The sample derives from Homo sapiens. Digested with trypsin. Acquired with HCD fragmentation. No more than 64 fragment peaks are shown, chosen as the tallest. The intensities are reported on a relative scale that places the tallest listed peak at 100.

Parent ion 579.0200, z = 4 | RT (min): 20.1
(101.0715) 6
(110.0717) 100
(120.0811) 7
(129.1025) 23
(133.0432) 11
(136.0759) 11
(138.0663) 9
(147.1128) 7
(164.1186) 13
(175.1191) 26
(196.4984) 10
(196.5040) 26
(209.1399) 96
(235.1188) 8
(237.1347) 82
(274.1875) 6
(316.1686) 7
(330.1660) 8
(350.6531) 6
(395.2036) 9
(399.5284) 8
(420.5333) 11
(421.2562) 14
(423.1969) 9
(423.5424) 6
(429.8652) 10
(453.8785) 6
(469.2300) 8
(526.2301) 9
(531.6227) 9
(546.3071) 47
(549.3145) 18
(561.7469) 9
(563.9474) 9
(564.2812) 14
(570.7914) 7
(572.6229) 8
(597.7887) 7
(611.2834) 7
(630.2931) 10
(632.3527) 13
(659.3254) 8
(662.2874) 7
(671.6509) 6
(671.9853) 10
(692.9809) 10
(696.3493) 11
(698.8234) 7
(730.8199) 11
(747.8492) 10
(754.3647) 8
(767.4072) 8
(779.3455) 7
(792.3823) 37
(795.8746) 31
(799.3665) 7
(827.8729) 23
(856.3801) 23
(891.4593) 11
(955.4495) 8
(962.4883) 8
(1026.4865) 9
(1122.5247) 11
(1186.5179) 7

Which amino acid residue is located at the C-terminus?
Residue: arginine (R).

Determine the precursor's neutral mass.
Take the m/z, subtract 1.00728, multiply what remains by 4, and you get 2312.051 Da.

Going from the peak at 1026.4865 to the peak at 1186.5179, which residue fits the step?
The gap comes to 160.0314. The residue that fits is cysteine (C) with carbamidomethylation, residue mass 160.0306.

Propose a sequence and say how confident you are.
HVPTSHPPHHC[Carbamidomethyl]AVC[Carbamidomethyl]M[Oxidation]QFVR
Certainty: very high
Runners-up: none

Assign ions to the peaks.
101.07  imm Q
110.07  imm H
120.08  imm F
133.04  imm C(cam)
175.12  y(1)
209.14  a(2)
235.12  HP internal
237.13  b(2)
274.19  y(2)
330.17  b(6)^2+
421.26  y(3)
423.20  PTSH internal
429.87  b(11)^3+
469.23  HPPH internal
549.31  y(4)
564.28  b(10)^2+
630.29  y(10)-CH4SO^2+
632.35  y(5)-CH4SO
659.33  b(6)
662.29  y(10)^2+
692.98  y(17)^3+
696.35  y(5)
698.82  y(11)-CH4SO^2+
730.82  y(11)^2+
779.35  y(12)^2+
792.38  y(6)-CH4SO
795.87  y(13)-CH4SO^2+
827.87  y(13)^2+
856.38  y(6)
955.45  y(7)
962.49  y(8)-CH4SO
1026.49  y(8)
1122.52  y(9)-CH4SO
1186.52  y(9)

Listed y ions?
y1, y2, y3, y4, y5, y6, y7, y8, y9, y10, y11, y12, y13 and y17.